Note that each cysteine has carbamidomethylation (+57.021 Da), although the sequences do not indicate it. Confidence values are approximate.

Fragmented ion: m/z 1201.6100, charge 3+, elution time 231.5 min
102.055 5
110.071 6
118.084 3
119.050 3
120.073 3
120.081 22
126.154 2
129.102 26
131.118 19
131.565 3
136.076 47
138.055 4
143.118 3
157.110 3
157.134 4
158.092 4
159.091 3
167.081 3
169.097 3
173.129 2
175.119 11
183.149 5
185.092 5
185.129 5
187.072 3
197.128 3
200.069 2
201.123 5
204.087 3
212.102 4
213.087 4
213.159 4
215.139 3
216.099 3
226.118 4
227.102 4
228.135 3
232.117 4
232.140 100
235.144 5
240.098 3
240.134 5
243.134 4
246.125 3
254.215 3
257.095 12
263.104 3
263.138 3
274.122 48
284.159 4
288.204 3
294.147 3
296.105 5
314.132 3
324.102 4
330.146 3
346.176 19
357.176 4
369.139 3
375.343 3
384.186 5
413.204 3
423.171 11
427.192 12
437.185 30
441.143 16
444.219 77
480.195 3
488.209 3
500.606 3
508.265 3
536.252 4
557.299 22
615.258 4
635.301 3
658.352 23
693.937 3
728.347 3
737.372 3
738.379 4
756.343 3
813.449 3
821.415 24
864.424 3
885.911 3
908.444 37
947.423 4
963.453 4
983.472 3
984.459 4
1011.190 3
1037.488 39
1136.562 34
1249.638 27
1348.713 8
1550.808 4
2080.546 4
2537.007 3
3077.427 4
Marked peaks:
175.119	y1+
232.140	y2+
444.219	y4+
557.299	y5+
658.352	y6+
821.415	y7+
908.444	y8+
1037.488	y9+
1136.562	y10+
1249.638	y11+
1348.713	y12+
1550.808	y14+
274.122	b2+
437.185	b3+
536.252	b4+
756.343	b6+
983.472	b8+
157.110	y1-H2O+
158.092	y1-NH3+
330.146	y3-NH3+
427.192	y4-NH3+
246.125	a2+
728.347	a6+
157.134	internal LA-CO
173.129	internal TV-CO
185.092	internal PD-CO
185.129	internal LA
197.128	internal TL-H2O
201.123	internal TV
213.087	internal PD
213.159	internal VL
215.139	internal TL
228.135	internal NI
235.144	internal YV-CO
243.134	internal IE
263.138	internal YV
296.105	internal CY-CO
324.102	internal CY
357.176	internal NIE
423.171	internal CYV
102.055	immonium E
136.076	immonium Y
Candidate: LCYVGYNIEQEQKLALETTVLVESYTLPDGR at M+1
Confidence in the match: fairly confident
Modified residues: only the fixed ones; Calculated mass: 3600.8022 Da; Matched intensity: 69%; Bond coverage: 17 of 30; Protein's organism: Homo sapiens; Precursor neutral mass: 3601.808 Da (M+1 peak); Residues whose order the peaks leave open: L1-C2, G5-Y6, N7-I8, E9-E17, P28-D29

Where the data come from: Source species: Homo sapiens. Sample conditions: material: primary fibroblasts; treatment: untreated control; extract: nuclear protein fraction; method: LC-MS/MS Q Exactive, data-dependent, label-free. The proteins underwent trypsin digestion. The data were collected using HCD fragmentation.